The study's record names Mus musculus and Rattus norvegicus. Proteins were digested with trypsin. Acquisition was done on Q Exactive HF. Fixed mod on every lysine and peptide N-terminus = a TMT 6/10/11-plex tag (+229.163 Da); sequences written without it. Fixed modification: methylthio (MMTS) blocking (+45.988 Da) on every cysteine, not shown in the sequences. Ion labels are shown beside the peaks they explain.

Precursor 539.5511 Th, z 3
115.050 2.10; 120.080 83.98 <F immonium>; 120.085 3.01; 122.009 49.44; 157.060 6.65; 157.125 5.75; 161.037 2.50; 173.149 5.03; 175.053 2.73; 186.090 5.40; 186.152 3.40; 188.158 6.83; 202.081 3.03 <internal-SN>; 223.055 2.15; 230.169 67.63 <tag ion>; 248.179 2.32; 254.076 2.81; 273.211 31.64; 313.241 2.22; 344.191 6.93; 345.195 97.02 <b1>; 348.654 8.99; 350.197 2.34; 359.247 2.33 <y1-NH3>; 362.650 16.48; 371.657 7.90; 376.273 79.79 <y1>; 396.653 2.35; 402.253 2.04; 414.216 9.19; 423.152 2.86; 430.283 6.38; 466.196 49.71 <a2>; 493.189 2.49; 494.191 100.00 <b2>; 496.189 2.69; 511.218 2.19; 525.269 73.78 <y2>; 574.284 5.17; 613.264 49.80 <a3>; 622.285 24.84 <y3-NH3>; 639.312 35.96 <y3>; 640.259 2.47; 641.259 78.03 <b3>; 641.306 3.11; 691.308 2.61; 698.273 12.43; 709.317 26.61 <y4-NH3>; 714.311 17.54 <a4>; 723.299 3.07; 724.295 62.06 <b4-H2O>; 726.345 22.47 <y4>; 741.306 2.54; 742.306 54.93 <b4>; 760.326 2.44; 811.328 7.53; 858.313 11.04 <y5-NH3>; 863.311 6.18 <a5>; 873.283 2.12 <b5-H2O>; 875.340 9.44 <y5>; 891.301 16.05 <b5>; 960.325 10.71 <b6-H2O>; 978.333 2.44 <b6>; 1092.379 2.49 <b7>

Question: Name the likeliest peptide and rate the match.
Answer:
1. DCFTCSNCK 0.99

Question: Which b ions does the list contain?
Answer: b1, b2, b3, b4, b5, b6 and b7.

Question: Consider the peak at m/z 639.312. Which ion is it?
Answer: Peak at m/z 639.312, assigned y3: the last 3 residues (NCK), charge 1+.

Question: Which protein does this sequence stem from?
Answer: Four and a half LIM domains protein 1 (Fhl1, P97447, Mus musculus), residues 125 to 133 (other genes whose proteins hold it: 1).